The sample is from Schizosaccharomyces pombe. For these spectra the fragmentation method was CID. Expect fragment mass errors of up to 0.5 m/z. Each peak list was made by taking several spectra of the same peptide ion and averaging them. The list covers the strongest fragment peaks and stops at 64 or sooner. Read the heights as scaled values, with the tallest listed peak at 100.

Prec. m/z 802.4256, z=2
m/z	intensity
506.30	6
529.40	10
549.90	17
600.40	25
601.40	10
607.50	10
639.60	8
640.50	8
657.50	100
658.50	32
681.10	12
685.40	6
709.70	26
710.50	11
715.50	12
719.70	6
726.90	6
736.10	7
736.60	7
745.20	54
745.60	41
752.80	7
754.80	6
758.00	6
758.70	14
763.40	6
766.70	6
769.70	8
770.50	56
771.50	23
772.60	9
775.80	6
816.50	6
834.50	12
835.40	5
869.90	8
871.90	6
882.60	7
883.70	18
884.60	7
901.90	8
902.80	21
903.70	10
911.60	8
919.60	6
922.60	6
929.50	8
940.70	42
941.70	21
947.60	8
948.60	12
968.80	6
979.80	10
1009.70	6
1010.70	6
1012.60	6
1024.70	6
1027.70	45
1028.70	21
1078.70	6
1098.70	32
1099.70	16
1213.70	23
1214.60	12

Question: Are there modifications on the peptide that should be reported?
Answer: No modification to report.

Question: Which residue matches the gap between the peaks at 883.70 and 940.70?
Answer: Observed 57.00, residue mass 57.02, matched to glycine (G).

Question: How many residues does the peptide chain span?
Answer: It contains 16 residues.

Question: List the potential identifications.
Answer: DAGFDASGLLGPLRSK
Confidence: confident

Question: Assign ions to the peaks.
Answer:
ion	m/z
b5	506.30
y11 2+	549.90
y5	600.40
y5 isotope	601.40
y12 2+	607.50
y6	657.50
y6 isotope	658.50
y13 2+	681.10
y14 2+	709.70
y15 2+	745.20
y7	770.50
y7 isotope	771.50
b9-H2O	816.50
b9	834.50
b9 isotope	835.40
y8	883.70
y8 isotope	884.60
y9-H2O	922.60
b10-H2O	929.50
y9	940.70
y9 isotope	941.70
b10	947.60
y10-H2O	1009.70
y10-NH3	1010.70
y10	1027.70
y10 isotope	1028.70
y11	1098.70
y11 isotope	1099.70
y12	1213.70

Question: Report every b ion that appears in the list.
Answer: b5, b9 and b10.